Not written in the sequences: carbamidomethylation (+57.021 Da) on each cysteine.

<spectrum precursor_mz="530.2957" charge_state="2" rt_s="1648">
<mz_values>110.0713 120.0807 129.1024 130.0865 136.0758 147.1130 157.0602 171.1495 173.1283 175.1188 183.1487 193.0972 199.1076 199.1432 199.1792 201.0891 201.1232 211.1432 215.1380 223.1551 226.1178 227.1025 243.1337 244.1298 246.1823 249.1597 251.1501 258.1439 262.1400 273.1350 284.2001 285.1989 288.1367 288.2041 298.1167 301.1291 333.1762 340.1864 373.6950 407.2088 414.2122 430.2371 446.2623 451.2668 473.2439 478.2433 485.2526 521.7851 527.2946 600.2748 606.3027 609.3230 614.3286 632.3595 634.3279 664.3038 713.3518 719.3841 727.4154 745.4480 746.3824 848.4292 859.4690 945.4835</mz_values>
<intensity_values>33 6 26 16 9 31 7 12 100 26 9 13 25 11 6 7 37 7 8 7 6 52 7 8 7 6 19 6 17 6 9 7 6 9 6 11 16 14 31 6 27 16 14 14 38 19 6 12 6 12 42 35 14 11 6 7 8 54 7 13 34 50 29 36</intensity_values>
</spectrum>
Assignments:
173.13	a2
201.12	b2
609.32	y5
746.38	y6
110.07	imm(H)
147.11	y1
373.70	y6^2
859.47	y7
414.21	int(LHY)
129.10	y1-18
251.15	int(LH)
262.14	y2
333.18	y3
130.09	y1-17
430.24	y7^2
446.26	y4
451.27	b4
614.33	b5
521.79	p-17^2
301.13	int(HY)
136.08	imm(Y)
244.13	y2-18
223.16	int(LH-28)
727.42	b6
485.25	int(HYIA)
273.14	int(HY-28)
527.29	int(ILHY)
Putative peptide: SILHYIADK [firm]
PTMs: none
Molecular formula: C49H78N12O14
Calculated mass: 1058.5760 Da
Precursor mass error: +0.8 ppm
Backbone bonds with an ion: 7 of 8
Species: Bos taurus
Measured neutral mass: 1058.577 Da
Order taken from the database: S1-I2

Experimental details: Sample organism: Bos taurus. The sample: strain: Holstein; material: rumen epithelium. The digesting enzyme was trypsin. Acquired on Q Exactive HF with HCD.